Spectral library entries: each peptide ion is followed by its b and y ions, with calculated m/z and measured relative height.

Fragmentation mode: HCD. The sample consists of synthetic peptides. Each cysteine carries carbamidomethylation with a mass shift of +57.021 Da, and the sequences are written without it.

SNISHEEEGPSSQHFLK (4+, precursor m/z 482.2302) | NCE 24
147.113 6 "y1"
202.082 34 "b2"
260.197 2 "y2"
315.166 9 "b3"
315.171 9 "y8^3+"
334.179 7 "y9^3+"
380.211 2 "y6^2+"
407.265 2 "y3"
420.207 2 "y11^3+"
423.727 3 "y7^2+"
472.253 25 "y8^2+"
500.764 24 "y9^2+"
508.907 12 "y13^3+"
537.918 80 "y14^3+"
544.324 3 "y4"
565.285 10 "y10^2+"
575.613 100 "y15^3+"
613.627 19 "y16^3+"
694.328 4 "y12^2+"
759.415 3 "y6"
846.447 4 "y7"

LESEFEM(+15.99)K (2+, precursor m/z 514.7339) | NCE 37
147.113 100 "y1"
243.134 85 "b2"
294.148 99 "y2"
423.191 28 "y3"
570.259 35 "y4"
786.334 54 "y6"
915.376 13 "y7"

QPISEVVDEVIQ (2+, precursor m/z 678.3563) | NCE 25
147.076 100 "y1"
260.160 72 "y2"
654.346 9 "b6"
753.414 15 "b7"
868.441 9 "b8"
997.484 55 "b9"
1096.552 71 "b10"
1209.636 36 "b11"

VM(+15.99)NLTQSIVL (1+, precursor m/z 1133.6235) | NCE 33
231.170 3 "y2"
247.111 60 "b2"
361.154 100 "b3"
474.238 54 "b4"
575.286 26 "b5"
703.344 10 "b6"
790.376 13 "b7"
903.460 7 "b8"

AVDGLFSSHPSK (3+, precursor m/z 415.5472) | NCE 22
147.113 4 "y1"
171.113 26 "b2"
286.140 17 "b3"
331.198 11 "y3"
395.198 15 "y7^2+"
451.740 7 "y8^2+"
480.251 17 "y9^2+"
537.764 100 "y10^2+"
555.289 4 "y5"
587.299 9 "y11^2+"
642.321 18 "y6"
789.389 22 "y7"

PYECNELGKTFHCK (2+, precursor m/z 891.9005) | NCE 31
147.113 3 "y1"
261.123 66 "b2"
307.143 100 "y2"
390.166 61 "b3"
444.202 60 "y3"
550.197 20 "b4"
591.271 28 "y4"
617.306 5 "y10^2+"
664.240 10 "b5"
692.318 49 "y5"
697.321 25 "y11^2+"
738.832 12 "b12^2+"
761.842 46 "y12^2+"
793.282 37 "b6"
818.848 22 "b13^2+"
820.413 17 "y6"
843.374 41 "y13^2+"
877.435 81 "y7"
906.366 19 "b7"
963.388 3 "b8"
990.519 48 "y8"
1091.483 11 "b9"
1119.562 22 "y9"
1192.530 9 "b10"
1233.604 25 "y10"
1339.599 6 "b11"
1393.635 36 "y11"
1476.658 21 "b12"
1522.678 24 "y12"
1685.741 6 "y13"

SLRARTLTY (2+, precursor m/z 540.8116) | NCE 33
182.081 100 "y1"
201.123 26 "b2"
283.129 76 "y2"
292.685 20 "b5^2+"
343.209 20 "b6^2+"
357.224 15 "b3"
399.751 25 "b7^2+"
440.754 7 "y7^2+"
450.275 37 "b8^2+"
724.399 53 "y6"

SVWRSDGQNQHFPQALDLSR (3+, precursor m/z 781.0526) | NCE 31
175.119 6 "y1"
187.108 2 "b2"
262.151 1 "y2"
373.187 1 "b3"
375.235 16 "y3"
450.251 9 "y8^2+"
490.262 1 "y4"
515.739 3 "b9^2+"
523.785 4 "y9^2+"
529.288 1 "b4"
579.768 5 "b10^2+"
592.315 3 "y10^2+"
603.346 1 "y5"
648.297 43 "b11^2+"
674.383 5 "y6"
721.832 26 "b12^2+"
731.347 9 "b6"
770.358 3 "b13^2+"
802.442 1 "y7"
805.905 5 "y14^2+"
834.387 3 "b14^2+"
869.906 1 "b15^2+"
899.495 100 "y8"
906.935 1 "y16^2+"
916.427 6 "b8"
983.961 2 "b17^2+"
1030.470 8 "b9"
1046.563 21 "y9"
1078.025 1 "y18^2+"
1158.529 26 "b10"
1183.622 5 "y10"
1295.588 4 "b11"
1442.656 2 "b12"

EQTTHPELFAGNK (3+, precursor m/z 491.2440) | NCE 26
147.113 4 "y1"
195.111 2 "y4^2+"
258.108 4 "b2"
261.156 3 "y2"
268.645 12 "y5^2+"
318.177 14 "y3"
325.187 2 "y6^2+"
359.156 1 "b3"
389.214 35 "y4"
438.235 27 "y8^2+"
506.764 27 "y9^2+"
536.283 29 "y5"
557.288 23 "y10^2+"
597.263 2 "b5"
607.812 100 "y11^2+"
649.367 9 "y6"
671.841 2 "y12^2+"
778.409 2 "y7"
875.462 29 "y8"
936.442 1 "b8"
1012.521 1 "y9"

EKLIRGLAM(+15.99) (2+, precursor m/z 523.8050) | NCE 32
166.053 84 "y1"
237.090 43 "y2"
258.145 9 "b2"
350.174 1 "y3"
371.229 24 "b3"
395.236 1 "y7^2+"
405.763 1 "b7^2+"
407.196 4 "y4"
441.282 4 "b8^2+"
459.284 22 "y8^2+"
484.313 2 "b4"
563.297 29 "y5"
640.414 6 "b5"
676.381 58 "y6"
697.436 3 "b6"
789.465 100 "y7"
810.520 12 "b7"
881.557 22 "b8"
917.560 2 "y8"

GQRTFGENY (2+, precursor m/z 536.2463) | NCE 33
182.081 55 "y1"
186.087 9 "b2"
296.124 21 "y2"
324.167 2 "b6^2+"
342.188 22 "b3"
388.688 4 "b7^2+"
443.236 17 "b4"
445.709 3 "b8^2+"
590.305 36 "b5"
647.326 40 "b6"
776.369 100 "b7"
886.405 8 "y7"
890.411 54 "b8"

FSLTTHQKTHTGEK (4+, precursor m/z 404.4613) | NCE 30
147.113 100 "y1"
235.108 8 "b2"
276.155 24 "y2"
286.145 9 "y5^2+"
333.177 16 "y3"
355.853 6 "y9^3+"
423.218 12 "y11^3+"
434.225 34 "y4"
447.230 6 "b12^3+"
449.239 9 "b4"
460.913 12 "y12^3+"
489.923 9 "y13^3+"
533.275 36 "y9^2+"
550.287 20 "b5"
571.283 15 "y5"
583.799 19 "y10^2+"
634.323 59 "y11^2+"
672.331 17 "y6"
800.426 12 "y7"
928.485 9 "y8"

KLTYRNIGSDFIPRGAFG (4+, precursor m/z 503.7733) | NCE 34
223.108 5 "y2"
242.186 3 "b2"
302.664 4 "y6^2+"
388.724 1 "b6^2+"
445.266 2 "b7^2+"
473.777 1 "b8^2+"
507.267 2 "y5"
517.293 2 "b9^2+"
557.286 2 "y15^3+"
573.649 1 "b15^3+"
574.807 52 "b10^2+"
597.328 6 "b16^3+"
604.320 100 "y6"
646.351 1 "b17^3+"
648.341 17 "b11^2+"
662.398 1 "b5"
704.883 1 "b12^2+"
717.404 2 "y7"
776.441 1 "b6"
895.489 2 "b16^2+"
946.547 1 "b8"
1148.606 8 "b10"